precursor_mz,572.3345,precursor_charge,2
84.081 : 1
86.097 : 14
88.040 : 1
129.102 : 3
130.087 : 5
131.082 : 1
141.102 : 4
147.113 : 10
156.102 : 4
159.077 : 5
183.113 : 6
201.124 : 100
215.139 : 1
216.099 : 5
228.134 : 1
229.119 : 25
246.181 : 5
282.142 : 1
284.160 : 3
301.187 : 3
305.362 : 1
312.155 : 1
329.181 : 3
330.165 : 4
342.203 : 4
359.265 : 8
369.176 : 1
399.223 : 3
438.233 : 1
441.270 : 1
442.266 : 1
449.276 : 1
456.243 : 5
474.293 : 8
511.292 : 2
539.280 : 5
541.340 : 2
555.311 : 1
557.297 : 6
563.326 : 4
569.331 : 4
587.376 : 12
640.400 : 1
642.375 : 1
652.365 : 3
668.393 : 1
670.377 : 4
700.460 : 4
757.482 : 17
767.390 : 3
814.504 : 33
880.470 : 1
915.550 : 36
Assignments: 84.08 (immonium K-NH3) | 86.10 (immonium L/I) | 88.04 (a1) | 129.10 (y1-H2O) | 130.09 (y1-NH3) | 131.08 (int(TG-CO)) | 147.11 (y1) | 159.08 (int(TG)) | 201.12 (a2) | 215.14 (int(LT)) | 216.10 (int(TGG)) | 228.13 (int(GGL)) | 229.12 (b2) | 246.18 (y2) | 312.16 (b3-H2O) | 329.18 (int(LTGG)) | 330.17 (b3) | 342.20 (int(LLD)) | 359.27 (y3) | 369.18 (b4-H2O) | 399.22 (int(GLLD)) | 441.27 (int(LDLV)) | 449.28 (y9-H2O 2+) | 474.29 (y4) | 539.28 (b6-H2O) | 557.30 (b6) | 563.33 (precursor-H2O 2+) | 587.38 (y5) | 652.37 (b7-H2O) | 670.38 (b7) | 700.46 (y6) | 757.48 (y7) | 767.39 (b8-H2O) | 814.50 (y8) | 880.47 (b9-H2O) | 915.55 (y9)
Leading candidate: DLTGGLLDLVK, almost certain
Mods: none | Calculated monoisotopic mass: 1142.6547 Da | Precursor mass error: -0.2 ppm | Explained intensity: 89% | Bond coverage: 9 of 10 | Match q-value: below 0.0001

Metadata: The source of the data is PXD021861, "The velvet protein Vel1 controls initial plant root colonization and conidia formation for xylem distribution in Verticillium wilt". The sample was prepared from Verticillium dahliae JR2. Conditions of this sample: strain: JR2; material: mycelium; medium: potato dextrose medium; time: 72 h growth; extract: GFP-Trap affinity pull-down. The protease used was trypsin. Note that the instrument was Q Exactive HF. Fragment m/z values are singly charged equivalents where a charge could be assigned, and as recorded otherwise.